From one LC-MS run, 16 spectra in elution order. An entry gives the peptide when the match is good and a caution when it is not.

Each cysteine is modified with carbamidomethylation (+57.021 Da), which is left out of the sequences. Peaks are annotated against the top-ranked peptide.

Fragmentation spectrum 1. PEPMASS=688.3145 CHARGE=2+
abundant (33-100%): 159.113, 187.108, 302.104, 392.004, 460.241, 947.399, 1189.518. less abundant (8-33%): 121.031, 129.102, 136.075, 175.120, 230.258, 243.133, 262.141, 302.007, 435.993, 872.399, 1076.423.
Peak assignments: a2 at 159.113; b2 at 187.108; internal LE at 243.133; y2 at 262.141; y4 at 460.241; y8 at 947.399; y9 at 1076.423; y10 at 1189.518
Proposed peptide: SVLENDEEPTKD
How sure: 0.90

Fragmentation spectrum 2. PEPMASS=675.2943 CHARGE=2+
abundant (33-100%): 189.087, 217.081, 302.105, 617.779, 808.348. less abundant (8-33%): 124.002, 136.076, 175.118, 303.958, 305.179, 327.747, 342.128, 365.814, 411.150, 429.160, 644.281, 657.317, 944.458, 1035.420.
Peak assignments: imm. Y at 136.076; y1 at 175.118; b3 at 342.128; b4-H2O at 411.150; b4 at 429.160; y10²⁺ at 617.779; y8-CH4SO at 944.458
Proposed peptide: DPESIADHM(+15.99)YR
How sure: 0.99

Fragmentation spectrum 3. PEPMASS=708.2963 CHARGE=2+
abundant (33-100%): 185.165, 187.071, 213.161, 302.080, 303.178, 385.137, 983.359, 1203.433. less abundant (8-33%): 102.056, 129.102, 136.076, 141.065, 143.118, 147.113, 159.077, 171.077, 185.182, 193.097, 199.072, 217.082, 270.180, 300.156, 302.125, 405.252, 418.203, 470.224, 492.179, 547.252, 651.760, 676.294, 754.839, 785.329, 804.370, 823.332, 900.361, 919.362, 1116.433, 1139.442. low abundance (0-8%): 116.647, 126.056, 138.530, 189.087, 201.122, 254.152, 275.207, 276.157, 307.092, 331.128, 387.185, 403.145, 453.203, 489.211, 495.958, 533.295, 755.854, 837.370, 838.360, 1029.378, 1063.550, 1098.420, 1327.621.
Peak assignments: imm. E at 102.056; imm. Y at 136.076; a2 at 185.165; b2 at 213.161; b3 at 270.180; y2 at 303.178; y3 at 418.203; y7²⁺ at 492.179; y4 at 547.252; y10²⁺ at 651.760; y5 at 676.294; y6 at 823.332; y7-CH4SO at 919.362; y7 at 983.359; y9-CH4SO at 1139.442; y9 at 1203.433
Proposed peptide: LVGYCM(+15.99)EEDQR
How sure: 0.90

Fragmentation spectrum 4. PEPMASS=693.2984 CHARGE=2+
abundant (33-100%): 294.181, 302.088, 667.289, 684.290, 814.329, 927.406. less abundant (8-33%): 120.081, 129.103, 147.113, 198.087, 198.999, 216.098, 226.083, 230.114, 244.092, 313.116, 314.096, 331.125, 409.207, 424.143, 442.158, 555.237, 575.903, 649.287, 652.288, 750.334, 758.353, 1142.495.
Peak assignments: imm. F at 120.081; y1-H2O at 129.103; y1 at 147.113; a2 at 216.098; b2-H2O at 226.083; b2 at 244.092; y2 at 294.181; b3-H2O at 313.116; b3-NH3 at 314.096; b3 at 331.125; y3 at 409.207; b4-NH3 at 442.158; b5-NH3 at 555.237; y5-H2O at 649.287; y5 at 667.289; prec-H2O²⁺ at 684.290; y6-CH4SO at 750.334; y6 at 814.329; y7 at 927.406; y9 at 1142.495
Proposed peptide: QDSQIM(+15.99)EEDFK
How sure: 0.99

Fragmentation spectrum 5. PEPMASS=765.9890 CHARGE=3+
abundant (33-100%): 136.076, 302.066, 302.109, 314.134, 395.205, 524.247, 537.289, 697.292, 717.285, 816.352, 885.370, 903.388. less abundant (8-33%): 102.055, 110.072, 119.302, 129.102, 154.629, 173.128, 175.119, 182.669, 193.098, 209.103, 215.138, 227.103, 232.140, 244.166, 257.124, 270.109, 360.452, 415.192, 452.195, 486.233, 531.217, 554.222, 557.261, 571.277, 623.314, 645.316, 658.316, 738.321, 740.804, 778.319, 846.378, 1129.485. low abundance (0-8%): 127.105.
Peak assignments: y1-H2O at 102.055; imm. H at 110.072; imm. Y at 136.076; b2 at 209.103; internal PE at 227.103; y2 at 257.124; internal SPE at 314.134; y4 at 415.192; b8²⁺ at 452.195; y5 at 486.233; b5 at 554.222; y6 at 557.261; y7 at 658.316; y14²⁺ at 697.292; b6 at 717.285; y15²⁺ at 740.804; b7 at 816.352; y9 at 846.378; b8-H2O at 885.370; b8 at 903.388; b10 at 1129.485
Proposed peptide: HASEEYVSPESSM(+15.99)GMTAASAHT
How sure: 0.98

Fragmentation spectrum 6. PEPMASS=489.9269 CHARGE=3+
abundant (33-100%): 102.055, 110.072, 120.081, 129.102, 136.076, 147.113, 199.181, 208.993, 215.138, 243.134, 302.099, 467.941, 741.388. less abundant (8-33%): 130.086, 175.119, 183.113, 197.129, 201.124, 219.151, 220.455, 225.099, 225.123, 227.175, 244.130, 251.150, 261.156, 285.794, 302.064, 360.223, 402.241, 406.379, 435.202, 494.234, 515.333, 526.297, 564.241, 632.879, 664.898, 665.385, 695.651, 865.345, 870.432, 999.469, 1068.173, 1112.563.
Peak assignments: imm. E at 102.055; imm. H at 110.072; y1-H2O at 129.102; y1-NH3 at 130.086; y1 at 147.113; a2 at 199.181; b2 at 227.175; y4 at 526.297; y6 at 741.388; y7 at 870.432; y8 at 999.469; y9 at 1112.563
Proposed peptide: ILELEESQEHLK
How sure: 0.99

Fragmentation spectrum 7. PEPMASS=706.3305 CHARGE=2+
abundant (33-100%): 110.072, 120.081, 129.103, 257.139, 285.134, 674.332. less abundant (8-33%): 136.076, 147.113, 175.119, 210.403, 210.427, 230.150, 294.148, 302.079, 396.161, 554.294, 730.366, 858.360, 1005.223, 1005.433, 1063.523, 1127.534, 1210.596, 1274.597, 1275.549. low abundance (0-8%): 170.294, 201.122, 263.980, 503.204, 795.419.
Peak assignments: imm. H at 110.072; imm. F at 120.081; y1-H2O at 129.103; y1 at 147.113; y2-CH4SO at 230.150; a2 at 257.139; b2 at 285.134; y2 at 294.148; b3-H2O at 396.161; y4 at 554.294; prec-CH4SO²⁺ at 674.332; b7 at 858.360; b8 at 1005.433; y9-CH4SO at 1063.523; y9 at 1127.534; y10-CH4SO at 1210.596; y10 at 1274.597
Proposed peptide: HFEESVEFLM(+15.99)K
How sure: 0.99

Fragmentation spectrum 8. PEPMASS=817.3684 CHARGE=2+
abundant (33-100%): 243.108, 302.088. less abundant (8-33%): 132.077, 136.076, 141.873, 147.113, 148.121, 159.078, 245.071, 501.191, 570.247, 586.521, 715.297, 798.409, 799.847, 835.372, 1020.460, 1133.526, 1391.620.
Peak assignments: y1 at 147.113; b2 at 243.108; b4 at 501.191; y6 at 835.372; y8 at 1020.460; y9 at 1133.526; y11 at 1391.620
Proposed peptide: NQEELNACLNDWK
How sure: 0.90

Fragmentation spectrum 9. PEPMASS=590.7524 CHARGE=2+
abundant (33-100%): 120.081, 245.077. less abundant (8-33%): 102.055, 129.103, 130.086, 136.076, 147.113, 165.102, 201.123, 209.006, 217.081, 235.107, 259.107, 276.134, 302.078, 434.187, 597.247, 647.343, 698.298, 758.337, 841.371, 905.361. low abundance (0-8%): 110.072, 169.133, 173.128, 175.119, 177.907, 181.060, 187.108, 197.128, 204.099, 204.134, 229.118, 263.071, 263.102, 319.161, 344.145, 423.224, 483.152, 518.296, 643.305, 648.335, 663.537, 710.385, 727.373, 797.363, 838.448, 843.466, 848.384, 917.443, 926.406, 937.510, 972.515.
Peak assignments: imm. E at 102.055; imm. F at 120.081; y1-H2O at 129.103; y1-NH3 at 130.086; imm. Y at 136.076; y1 at 147.113; b2-NH3 at 259.107; b2 at 276.134; y3 at 423.224; internal M(+15.99)DGY at 483.152; y5 at 643.305; y6 at 758.337; y7-CH4SO at 841.371; b7 at 905.361
Proposed peptide: FQM(+15.99)DGYFEK
How sure: 0.99

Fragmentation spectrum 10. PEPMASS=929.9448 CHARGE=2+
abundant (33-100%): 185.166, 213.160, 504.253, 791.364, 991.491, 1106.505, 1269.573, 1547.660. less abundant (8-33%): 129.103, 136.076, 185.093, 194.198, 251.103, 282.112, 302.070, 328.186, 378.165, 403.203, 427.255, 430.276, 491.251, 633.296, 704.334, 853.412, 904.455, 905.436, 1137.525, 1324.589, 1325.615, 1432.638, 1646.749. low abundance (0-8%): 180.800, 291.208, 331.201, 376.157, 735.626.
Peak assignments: imm. Y at 136.076; a2 at 185.166; b2 at 213.160; internal LVD at 328.186; internal VDY at 378.165; y4 at 403.203; b4 at 427.255; internal LVDY at 491.251; y5 at 504.253; y6 at 633.296; y7 at 704.334; y8 at 791.364; y9 at 904.455; y10 at 991.491; y11 at 1106.505; y12 at 1269.573; y13 at 1432.638; y14 at 1547.660; y15 at 1646.749
Proposed peptide: VLVDYYDSLSAETGNGR
How sure: 0.99

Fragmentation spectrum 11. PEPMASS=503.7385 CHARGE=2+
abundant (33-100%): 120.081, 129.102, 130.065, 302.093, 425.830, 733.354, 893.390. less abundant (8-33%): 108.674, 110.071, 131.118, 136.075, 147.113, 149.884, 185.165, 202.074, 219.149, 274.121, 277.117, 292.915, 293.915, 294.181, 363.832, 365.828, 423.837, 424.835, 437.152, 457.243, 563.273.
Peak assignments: imm. F at 120.081; y1-H2O at 129.102; imm. Y at 136.075; y1 at 147.113; b2 at 274.121; y2 at 294.181; y3 at 457.243; y5 at 733.354; y6 at 893.390
Proposed peptide: LCFEYFK
How sure: 0.99

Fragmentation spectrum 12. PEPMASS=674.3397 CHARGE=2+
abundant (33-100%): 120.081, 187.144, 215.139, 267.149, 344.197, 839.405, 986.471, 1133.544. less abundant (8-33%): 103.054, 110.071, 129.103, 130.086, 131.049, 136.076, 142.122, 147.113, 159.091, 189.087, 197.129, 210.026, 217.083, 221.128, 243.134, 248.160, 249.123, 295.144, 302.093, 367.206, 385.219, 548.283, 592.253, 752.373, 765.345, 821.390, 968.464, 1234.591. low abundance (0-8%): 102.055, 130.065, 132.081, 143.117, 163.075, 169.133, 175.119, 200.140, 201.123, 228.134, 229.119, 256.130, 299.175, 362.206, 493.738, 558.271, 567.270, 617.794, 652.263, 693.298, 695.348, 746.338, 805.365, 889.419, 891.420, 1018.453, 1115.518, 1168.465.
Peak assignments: imm. H at 110.071; imm. F at 120.081; y1-H2O at 129.103; y1-NH3 at 130.086; imm. Y at 136.076; y1 at 147.113; a2 at 187.144; b2-H2O at 197.129; b2 at 215.139; internal TF-CO at 221.128; y2 at 248.160; internal TF at 249.123; internal FF-CO at 267.149; internal FF at 295.144; b3-H2O at 344.197; b3 at 362.206; y3-H2O at 367.206; y3 at 385.219; y8²⁺ at 493.738; y4 at 548.283; y9-H2O²⁺ at 558.271; y9²⁺ at 567.270; y10²⁺ at 617.794; y5 at 695.348; y6 at 752.373; y7-H2O at 821.390; y7 at 839.405; y8-H2O at 968.464; y8 at 986.471; y9-H2O at 1115.518; y9 at 1133.544; y10 at 1234.591
Proposed peptide: ITFFSGFYHTK
How sure: 0.99

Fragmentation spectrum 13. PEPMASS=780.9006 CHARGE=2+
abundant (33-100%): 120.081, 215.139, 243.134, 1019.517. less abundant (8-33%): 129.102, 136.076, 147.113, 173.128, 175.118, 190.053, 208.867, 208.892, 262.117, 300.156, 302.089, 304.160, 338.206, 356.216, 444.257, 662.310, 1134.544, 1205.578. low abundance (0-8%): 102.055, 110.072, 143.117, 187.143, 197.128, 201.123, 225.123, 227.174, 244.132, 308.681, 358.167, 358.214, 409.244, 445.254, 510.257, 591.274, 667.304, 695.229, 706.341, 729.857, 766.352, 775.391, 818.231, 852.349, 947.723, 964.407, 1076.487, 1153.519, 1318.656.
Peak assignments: a1 at 102.055; imm. F at 120.081; y1 at 175.118; a2 at 215.139; b2-H2O at 225.123; internal LL at 227.174; b2 at 243.134; internal LAD at 300.156; y2 at 304.160; b3-H2O at 338.206; b3 at 356.216; internal PFL at 358.214; b4-H2O at 409.244; y9²⁺ at 510.257; y5 at 591.274; y6 at 662.310; y7 at 775.391; y9 at 1019.517; y10 at 1134.544; y11 at 1205.578; y12 at 1318.656
Proposed peptide: ELLADPFLAATDER
How sure: 0.99

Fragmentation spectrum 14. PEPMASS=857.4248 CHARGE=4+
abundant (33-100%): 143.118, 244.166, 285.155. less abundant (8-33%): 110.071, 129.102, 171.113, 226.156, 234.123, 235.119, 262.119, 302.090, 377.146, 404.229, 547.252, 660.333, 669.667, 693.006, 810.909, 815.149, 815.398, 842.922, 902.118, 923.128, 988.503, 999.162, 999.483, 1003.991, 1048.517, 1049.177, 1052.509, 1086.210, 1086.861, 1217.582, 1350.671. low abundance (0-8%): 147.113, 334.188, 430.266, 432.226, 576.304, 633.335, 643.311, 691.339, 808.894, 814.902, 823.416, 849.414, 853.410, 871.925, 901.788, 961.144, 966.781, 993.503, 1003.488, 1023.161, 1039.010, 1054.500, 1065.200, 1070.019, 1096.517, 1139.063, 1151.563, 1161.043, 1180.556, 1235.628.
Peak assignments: imm. H at 110.071; y1-H2O at 129.102; a2 at 143.118; y1 at 147.113; b2 at 171.113; y2-H2O at 226.156; internal NF-CO at 234.123; internal PH at 235.119; y2 at 244.166; internal NF at 262.119; b3 at 285.155; internal PHV at 334.188; internal NFD at 377.146; a4 at 404.229; y4 at 430.266; b4 at 432.226; b5 at 547.252; internal PGIEHV at 633.335; b6-NH3 at 643.311; b6 at 660.333; internal PHVIED at 691.339; y20³⁺ at 693.006; y30⁴⁺ at 814.902; y30⁴⁺ 13C at 815.149; y30⁴⁺ 13C2 at 815.398; y16²⁺ at 842.922; b16²⁺ at 871.925; y26³⁺ at 923.128; b27³⁺ at 966.781; y10-CH4SO at 988.503; b9 at 993.503; y28³⁺ at 999.162; y19²⁺ at 1003.488; y19²⁺ 13C at 1003.991; y20²⁺ at 1039.010; y10 at 1052.509; b20²⁺ at 1070.019; y30³⁺ at 1086.210; y21²⁺ at 1096.517; y11 at 1151.563; y22²⁺ at 1161.043; y23²⁺ at 1217.582; b11 at 1235.628; b12 at 1350.671
Proposed peptide: GINFDLPHVIEDAPSHPGIEHVGGDM(+15.99)FVSVPK
How sure: 0.99

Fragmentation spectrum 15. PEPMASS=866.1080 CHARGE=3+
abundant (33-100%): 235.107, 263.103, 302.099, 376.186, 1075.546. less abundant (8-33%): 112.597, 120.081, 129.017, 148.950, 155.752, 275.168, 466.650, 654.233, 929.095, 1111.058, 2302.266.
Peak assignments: imm. F at 120.081; a2 at 235.107; b2 at 263.103; y2 at 275.168; internal EDG at 302.099; b3 at 376.186; y18²⁺ at 1075.546; y19²⁺ at 1111.058
Proposed peptide: DFLAPTAWFEDGLRPEYTIVQK
How sure: 0.60

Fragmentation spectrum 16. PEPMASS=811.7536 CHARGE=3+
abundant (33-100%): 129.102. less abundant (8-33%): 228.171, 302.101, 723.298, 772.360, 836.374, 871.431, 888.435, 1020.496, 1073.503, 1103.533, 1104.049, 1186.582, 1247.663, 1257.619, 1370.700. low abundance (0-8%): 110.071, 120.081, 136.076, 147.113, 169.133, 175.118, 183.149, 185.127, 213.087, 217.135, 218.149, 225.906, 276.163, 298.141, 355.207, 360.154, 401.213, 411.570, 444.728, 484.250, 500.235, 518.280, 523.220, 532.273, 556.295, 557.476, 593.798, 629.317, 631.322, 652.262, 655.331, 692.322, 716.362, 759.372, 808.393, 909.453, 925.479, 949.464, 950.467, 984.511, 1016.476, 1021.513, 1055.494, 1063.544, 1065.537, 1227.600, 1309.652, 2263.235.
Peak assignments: imm. H at 110.071; imm. F at 120.081; y1-H2O at 129.102; imm. Y at 136.076; y1 at 147.113; internal AL at 185.127; internal PD at 213.087; y2 at 218.149; b2 at 228.171; y3 at 355.207; internal PDF at 360.154; y4 at 484.250; y8-NH3²⁺ at 500.235; internal PDFY at 523.220; b9²⁺ at 532.273; y10²⁺ at 593.798; y11²⁺ at 629.317; y5 at 631.322; internal PDFYE at 652.262; internal PDFYEA at 723.298; y6 at 759.372; y7 at 888.435; b8 at 950.467; y8 at 1016.476; y9-H2O at 1055.494; b9 at 1063.544; y9 at 1073.503; y19²⁺ at 1103.533; y10 at 1186.582; b11 at 1247.663; y11 at 1257.619; y12 at 1370.700
Proposed peptide: VKPDFYEALLALGQEQFEHAK
How sure: 0.99

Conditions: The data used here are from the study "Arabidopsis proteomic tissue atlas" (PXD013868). The sample originates from Arabidopsis thaliana. Enzyme: trypsin. The spectra come from Q Exactive HF, and fragmentation was by HCD.